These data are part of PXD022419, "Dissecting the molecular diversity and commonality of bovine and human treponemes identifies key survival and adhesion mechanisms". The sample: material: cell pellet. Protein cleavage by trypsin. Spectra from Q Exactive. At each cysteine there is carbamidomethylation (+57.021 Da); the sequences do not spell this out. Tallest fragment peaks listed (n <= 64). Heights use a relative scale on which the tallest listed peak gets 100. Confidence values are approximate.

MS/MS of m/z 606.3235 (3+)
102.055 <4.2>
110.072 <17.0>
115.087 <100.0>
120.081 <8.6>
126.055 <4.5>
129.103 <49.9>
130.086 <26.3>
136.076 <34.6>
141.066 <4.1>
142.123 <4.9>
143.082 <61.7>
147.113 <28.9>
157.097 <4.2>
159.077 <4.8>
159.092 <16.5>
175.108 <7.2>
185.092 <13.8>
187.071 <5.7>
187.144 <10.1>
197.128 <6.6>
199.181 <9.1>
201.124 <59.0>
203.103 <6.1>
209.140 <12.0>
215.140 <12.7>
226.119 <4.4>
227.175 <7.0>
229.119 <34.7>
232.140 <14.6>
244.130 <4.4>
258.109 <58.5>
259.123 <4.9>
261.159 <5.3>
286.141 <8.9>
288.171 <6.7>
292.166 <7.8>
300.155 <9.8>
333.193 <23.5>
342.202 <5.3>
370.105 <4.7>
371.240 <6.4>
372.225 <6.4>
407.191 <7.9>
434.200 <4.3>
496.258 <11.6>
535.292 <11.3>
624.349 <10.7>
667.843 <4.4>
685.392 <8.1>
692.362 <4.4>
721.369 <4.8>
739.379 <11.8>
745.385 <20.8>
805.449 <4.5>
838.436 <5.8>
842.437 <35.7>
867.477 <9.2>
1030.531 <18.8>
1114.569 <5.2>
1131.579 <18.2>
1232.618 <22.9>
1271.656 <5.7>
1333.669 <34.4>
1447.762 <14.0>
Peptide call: AADLLTTTYKDKYWK
Posterior probability: 99%
Alternative assignments: -
Modifications: none
Formula: C85H129N19O25
Calculated monoisotopic mass: 1815.9407 Da
Precursor error: +4.4 ppm
Matched intensity: 78%
Backbone bonds with an ion: 12 of 14
Precursor neutral mass: 1815.949 Da
Order taken from the database: none
Peak labels: 115.087: a2, 129.103: y1-H2O, 130.086: y1-NH3, 136.076: imm Y, 143.082: b2, 147.113: y1, 159.077: internal-AD-CO, 159.092: imm W, 175.108: internal-TT-CO, 185.092: internal-TT-H2O, 187.071: internal-AD, 187.144: internal-LT-CO, 197.128: internal-LT-H2O, 199.181: internal-LL-CO, 201.124: internal-DL-CO, 203.103: internal-TT, 215.140: internal-LT, 227.175: internal-LL, 229.119: internal-DL, 244.130: internal-KD, 258.109: b3, 292.166: internal-YK, 300.155: internal-ADL, 333.193: y2, 342.202: internal-DLL, 372.225: internal-KDK, 407.191: internal-YKD, 496.258: y3, 535.292: internal-YKDK, 624.349: y4, 721.369: y5-H2O, 739.379: y5, 867.477: y6, 1030.531: y7, 1114.569: y8-NH3, 1131.579: y8, 1232.618: y9, 1333.669: y10